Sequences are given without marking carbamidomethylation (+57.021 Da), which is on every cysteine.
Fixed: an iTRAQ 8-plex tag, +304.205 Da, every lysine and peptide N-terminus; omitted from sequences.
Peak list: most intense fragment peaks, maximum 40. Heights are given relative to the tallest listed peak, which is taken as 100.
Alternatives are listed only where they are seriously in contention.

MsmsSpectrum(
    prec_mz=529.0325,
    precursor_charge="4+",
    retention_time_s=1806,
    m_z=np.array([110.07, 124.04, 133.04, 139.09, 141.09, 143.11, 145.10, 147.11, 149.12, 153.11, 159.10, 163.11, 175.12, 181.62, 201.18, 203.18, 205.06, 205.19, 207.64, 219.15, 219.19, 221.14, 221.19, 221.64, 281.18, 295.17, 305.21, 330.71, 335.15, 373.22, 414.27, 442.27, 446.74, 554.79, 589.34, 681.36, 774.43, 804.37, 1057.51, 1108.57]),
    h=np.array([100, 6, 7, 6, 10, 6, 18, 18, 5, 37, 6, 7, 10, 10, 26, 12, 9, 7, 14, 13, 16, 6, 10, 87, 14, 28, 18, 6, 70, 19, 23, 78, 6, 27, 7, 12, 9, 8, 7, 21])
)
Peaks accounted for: 175.12 (y1+) | 335.15 (y2+) | 1108.57 (y6+) | 554.79 (y6++) | 442.27 (b1+) | 221.64 (b1++) | 589.34 (b2+) | 295.17 (b2++) | 373.22 (b4++) | 446.74 (b5++) | 414.27 (a1+) | 205.06 (internal GM[Oxidation]) | 774.43 (internal PEKD) | 110.07 (imm(H)) | 133.04 (imm(C(cam))) | 305.21 (tag ion)
Proposed peptides:
  HFVGM[Oxidation]LPEKDCR (confidence 99%)
Modified residues: oxidation on M5
Elemental formula: C78[13C]14H149N25[15N]2O25S2
Precursor mass error: -2.9 ppm
Matched intensity: 65%
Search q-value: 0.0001

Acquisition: The sample was taken from Capra hircus. Experimental condition: strain: Anhui white goat; material: ovary; itraq mix: prepubertal and pubertal ovaries. The digestion used trypsin. Which instrument? Q Exactive HF.